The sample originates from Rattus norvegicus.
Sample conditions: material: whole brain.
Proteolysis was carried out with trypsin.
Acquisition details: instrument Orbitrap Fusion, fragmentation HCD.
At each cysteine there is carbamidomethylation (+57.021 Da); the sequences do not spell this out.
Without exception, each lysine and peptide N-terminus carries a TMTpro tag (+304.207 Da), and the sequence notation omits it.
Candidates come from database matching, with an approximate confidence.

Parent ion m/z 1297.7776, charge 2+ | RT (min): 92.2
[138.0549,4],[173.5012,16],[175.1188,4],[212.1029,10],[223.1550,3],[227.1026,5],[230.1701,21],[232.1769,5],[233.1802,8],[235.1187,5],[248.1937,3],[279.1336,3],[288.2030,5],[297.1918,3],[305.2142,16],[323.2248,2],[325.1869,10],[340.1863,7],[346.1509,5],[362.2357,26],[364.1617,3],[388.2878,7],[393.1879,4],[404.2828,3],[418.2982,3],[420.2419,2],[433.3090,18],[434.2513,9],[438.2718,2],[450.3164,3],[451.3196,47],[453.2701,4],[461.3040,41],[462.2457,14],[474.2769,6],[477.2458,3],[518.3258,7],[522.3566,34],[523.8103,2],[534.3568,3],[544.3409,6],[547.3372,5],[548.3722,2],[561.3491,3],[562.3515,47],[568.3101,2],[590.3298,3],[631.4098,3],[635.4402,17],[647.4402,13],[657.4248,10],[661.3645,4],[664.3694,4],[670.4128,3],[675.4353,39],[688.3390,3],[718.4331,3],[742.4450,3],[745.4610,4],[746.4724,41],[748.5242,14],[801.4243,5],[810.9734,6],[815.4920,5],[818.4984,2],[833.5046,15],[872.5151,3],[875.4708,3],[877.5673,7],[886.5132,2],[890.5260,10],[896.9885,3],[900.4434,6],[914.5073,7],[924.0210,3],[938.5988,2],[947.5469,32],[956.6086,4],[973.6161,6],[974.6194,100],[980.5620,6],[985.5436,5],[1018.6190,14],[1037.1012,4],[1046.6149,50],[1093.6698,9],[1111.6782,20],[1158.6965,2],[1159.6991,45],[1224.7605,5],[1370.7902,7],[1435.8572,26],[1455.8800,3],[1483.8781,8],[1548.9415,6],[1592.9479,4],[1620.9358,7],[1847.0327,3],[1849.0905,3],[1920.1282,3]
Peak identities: 451.3196 (y1); 522.3566 (y2); 635.4402 (y3); 748.5242 (y4); 877.5673 (y5); 974.6194 (y6); 1111.6782 (y7); 1224.7605 (y8); 1435.8572 (y10); 718.4331 (y10^2); 1548.9415 (y11); 1849.0905 (y15); 1920.1282 (y16); 362.2357 (b1); 461.3040 (b2); 562.3515 (b3); 675.4353 (b4); 746.4724 (b5); 833.5046 (b6); 890.5260 (b7); 947.5469 (b8); 1046.6149 (b9); 1159.6991 (b10); 1370.7902 (b12); 1483.8781 (b13); 1620.9358 (b14); 810.9734 (b14^2); 1847.0327 (b16); 924.0210 (b16^2); 980.5620 (b17^2); 1037.1012 (b18^2); 956.6086 (y6-H2O); 1093.6698 (y7-H2O); 544.3409 (b3-H2O); 657.4248 (b4-H2O); 815.4920 (b6-H2O); 872.5151 (b7-H2O); 433.3090 (a2); 534.3568 (a3); 647.4402 (a4); 1018.6190 (a9); 1455.8800 (a13); 1592.9479 (a14); 212.1029 (internal PN); 227.1026 (internal PE); 235.1187 (internal HP); 325.1869 (internal LPN); 340.1863 (internal PEL); 346.1509 (internal HPE-H2O); 364.1617 (internal HPE); 438.2718 (internal LPNI); 453.2701 (internal PELL); 462.2457 (internal PNIH); 477.2458 (internal IHPE); 688.3390 (internal PNIHPE); 305.2142 (tag ion)
Sequence: GVTIASGGVLPNIHPELLAK (confident, 99%)
PTMs: only the fixed ones
Chemical formula: C106[13C]14H202N26[15N]4O32
Calculated monoisotopic mass: 2593.5453 Da
Matched intensity: 81%
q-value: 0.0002
Protein: Core histone macro-H2A.1 (Macroh2a1, Q02874)
Protein positions: 97-116
Taxon: Rattus norvegicus
Stretches of unproven order: P11-N12